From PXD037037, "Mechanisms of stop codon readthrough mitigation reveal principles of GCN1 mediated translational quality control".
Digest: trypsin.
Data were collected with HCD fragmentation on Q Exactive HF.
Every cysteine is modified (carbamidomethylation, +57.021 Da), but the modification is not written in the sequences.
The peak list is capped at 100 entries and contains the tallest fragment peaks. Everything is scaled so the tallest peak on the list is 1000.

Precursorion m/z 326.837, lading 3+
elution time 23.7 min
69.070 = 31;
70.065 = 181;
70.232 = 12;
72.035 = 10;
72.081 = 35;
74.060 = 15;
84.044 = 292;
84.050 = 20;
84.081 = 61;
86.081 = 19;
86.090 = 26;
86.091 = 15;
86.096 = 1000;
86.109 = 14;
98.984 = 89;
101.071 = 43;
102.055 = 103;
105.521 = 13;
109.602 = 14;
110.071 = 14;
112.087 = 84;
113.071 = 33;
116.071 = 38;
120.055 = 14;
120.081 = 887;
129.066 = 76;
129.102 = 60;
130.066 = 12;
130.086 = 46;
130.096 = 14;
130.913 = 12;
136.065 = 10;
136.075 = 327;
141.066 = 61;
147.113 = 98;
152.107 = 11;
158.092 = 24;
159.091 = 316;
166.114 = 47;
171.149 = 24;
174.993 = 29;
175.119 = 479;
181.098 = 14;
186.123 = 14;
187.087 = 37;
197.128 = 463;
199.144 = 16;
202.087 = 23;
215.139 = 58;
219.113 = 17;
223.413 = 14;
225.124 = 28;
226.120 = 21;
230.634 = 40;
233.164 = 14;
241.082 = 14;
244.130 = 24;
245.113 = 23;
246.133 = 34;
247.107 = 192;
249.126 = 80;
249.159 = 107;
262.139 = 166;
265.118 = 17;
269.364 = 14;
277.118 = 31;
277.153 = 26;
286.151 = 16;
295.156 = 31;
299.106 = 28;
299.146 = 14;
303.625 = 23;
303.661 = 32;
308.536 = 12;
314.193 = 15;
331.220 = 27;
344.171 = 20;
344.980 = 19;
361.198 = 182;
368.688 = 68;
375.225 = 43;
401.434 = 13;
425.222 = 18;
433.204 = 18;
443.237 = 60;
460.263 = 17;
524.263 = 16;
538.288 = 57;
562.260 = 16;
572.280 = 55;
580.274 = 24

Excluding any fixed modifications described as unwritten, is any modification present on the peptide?
Negative.

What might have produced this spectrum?
ELFEERR (confidence 95%)

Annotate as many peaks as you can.
y1 175.12, y2 331.22, y2(2+) 166.11, y3 460.26, y3(2+) 230.63, y4(2+) 295.16, y5(2+) 368.69, y1-NH3 158.09, y2-NH3 314.19, y3-NH3 443.24, y4-NH3 572.28, y4-H2O(2+) 286.15, b2-H2O 225.12, a1 102.06, a2 215.14, internal-FE 277.12, internal-FEER 562.26, imm. E-H2O 84.04, imm. L/I 86.10, imm. R-NH3 112.09, imm. F 120.08

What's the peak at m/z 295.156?
m/z 295.156 is due to y4(2+), that is, the last 4 residues (EERR), charge 2+.

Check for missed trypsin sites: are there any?
1, namely after R6.